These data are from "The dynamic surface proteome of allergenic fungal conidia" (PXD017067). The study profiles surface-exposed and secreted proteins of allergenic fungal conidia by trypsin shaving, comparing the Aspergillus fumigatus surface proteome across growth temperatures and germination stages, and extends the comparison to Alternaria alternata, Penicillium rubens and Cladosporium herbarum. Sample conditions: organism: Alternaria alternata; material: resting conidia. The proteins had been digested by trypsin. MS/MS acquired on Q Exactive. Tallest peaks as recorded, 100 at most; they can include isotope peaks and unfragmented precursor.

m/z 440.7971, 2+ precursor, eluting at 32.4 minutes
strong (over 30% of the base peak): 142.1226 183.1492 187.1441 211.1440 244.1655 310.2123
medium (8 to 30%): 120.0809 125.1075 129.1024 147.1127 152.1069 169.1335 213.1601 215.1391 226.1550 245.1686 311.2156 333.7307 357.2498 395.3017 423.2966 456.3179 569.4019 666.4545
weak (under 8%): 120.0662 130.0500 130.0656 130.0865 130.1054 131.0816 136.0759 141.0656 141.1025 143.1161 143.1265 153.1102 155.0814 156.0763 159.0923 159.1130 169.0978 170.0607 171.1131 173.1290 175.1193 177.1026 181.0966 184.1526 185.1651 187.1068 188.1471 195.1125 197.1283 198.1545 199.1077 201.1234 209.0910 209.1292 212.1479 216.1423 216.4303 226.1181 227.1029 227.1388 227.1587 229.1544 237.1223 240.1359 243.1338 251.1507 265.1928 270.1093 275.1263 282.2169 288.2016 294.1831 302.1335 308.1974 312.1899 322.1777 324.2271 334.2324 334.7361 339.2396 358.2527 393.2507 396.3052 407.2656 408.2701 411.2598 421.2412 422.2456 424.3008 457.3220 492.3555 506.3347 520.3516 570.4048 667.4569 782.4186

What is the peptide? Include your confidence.
LTPIVIPK
Confidence: 99%

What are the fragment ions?
- y2, 244.1655
- internal PIV, 310.2123
- a2, 187.1441
- y1-18, 129.1024
- internal PIVI, 423.2966
- y2-18, 226.1550
- b2, 215.1391
- y6^2, 333.7307
- y4, 456.3179
- internal PIV iso1, 311.2156
- y1, 147.1127
- y3, 357.2498
- y5, 569.4019
- y6, 666.4545
- y2 iso1, 245.1686
- y6^2 iso1, 334.2324
- y1-17, 130.0865
- b4-18, 407.2656
- internal PIVI iso1, 424.3008
- y6 iso1, 667.4569
- a2 iso1, 188.1471
- y5 iso1, 570.4048
- b2-18, 197.1283
- internal TPIV, 411.2598
- y4 iso1, 457.3220
- internal PIVIP, 520.3516
- y3 iso1, 358.2527
- b5-18, 506.3347
- y3-18, 339.2396
- b3-18, 294.1831
- y2-17, 227.1388
- y2-18 iso1, 227.1587
- b3, 312.1899
- b2 iso1, 216.1423
- y6^2 iso2, 334.7361
- b4-18 iso1, 408.2701

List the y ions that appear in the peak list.
y1, y2, y3, y4, y5 and y6.